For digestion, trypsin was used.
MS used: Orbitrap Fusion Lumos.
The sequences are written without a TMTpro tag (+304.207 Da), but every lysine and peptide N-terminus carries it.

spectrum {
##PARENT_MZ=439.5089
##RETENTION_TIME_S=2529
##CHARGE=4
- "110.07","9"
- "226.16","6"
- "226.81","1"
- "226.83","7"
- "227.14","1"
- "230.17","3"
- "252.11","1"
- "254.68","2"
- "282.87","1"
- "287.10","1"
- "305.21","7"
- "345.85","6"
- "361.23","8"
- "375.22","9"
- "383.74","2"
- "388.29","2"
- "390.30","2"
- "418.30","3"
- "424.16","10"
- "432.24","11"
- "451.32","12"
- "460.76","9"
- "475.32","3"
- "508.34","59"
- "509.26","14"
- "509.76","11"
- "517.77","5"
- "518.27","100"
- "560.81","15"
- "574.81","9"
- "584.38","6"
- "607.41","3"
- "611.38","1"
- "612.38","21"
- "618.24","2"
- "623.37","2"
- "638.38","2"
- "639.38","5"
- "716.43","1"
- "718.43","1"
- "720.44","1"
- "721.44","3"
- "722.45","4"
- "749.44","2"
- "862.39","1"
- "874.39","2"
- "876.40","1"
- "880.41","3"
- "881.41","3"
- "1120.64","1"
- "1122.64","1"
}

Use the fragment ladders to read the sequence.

Precursor m/z 439.5089 at 4+ works out to 1754.006 Da neutral mass.

y ladder as read from the C-terminus, with water plus a proton (19.018) as the base:
y1 451.32: +432.30 = K(+304.21)
y2 508.34: +57.02 = G
y3 607.41: +99.07 = V
What is left from the last y ion to MH+: 1147.60 = a gap (residues unknown)

b ions: N-terminus first, starting mass one proton (1.007):
b1 418.30: +417.29 = L/I with the terminal +304.21
b2 475.32: +57.02 = G
b3 612.38: +137.06 = H
b4 749.44: +137.06 = H

Between the cleavages of b 749.44 and y 607.41, by the precursor mass: 399.17 = a gap (residues unknown)

Result: LGHH<399.17>VGK, incomplete where a mass is shown. Leu and Ile weigh the same, so both are written L.

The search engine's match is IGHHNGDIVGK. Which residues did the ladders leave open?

The gap of 399.17 is NGDI, calculated 399.175.
Peptide mass: 1754.008 Da (calculated).

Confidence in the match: 0.99
Fragment assignments: 451.32 y(1); 226.16 y(1) 2+; 508.34 y(2); 254.68 y(2) 2+; 607.41 y(3); 418.30 b(1); 475.32 b(2); 612.38 b(3); 749.44 b(4); 375.22 b(4) 2+; 432.24 b(5) 2+; 460.76 b(6) 2+; 518.27 b(7) 2+; 345.85 b(7) 3+; 574.81 b(8) 2+; 509.26 b(7)-H2O 2+; 509.76 b(7)-NH3 2+; 390.30 a(1); 584.38 a(3); 721.44 a(4); 252.11 int. HN; 287.10 int. NGD; 424.16 int. HNGD; 110.07 imm(H); 305.21 cleaved tag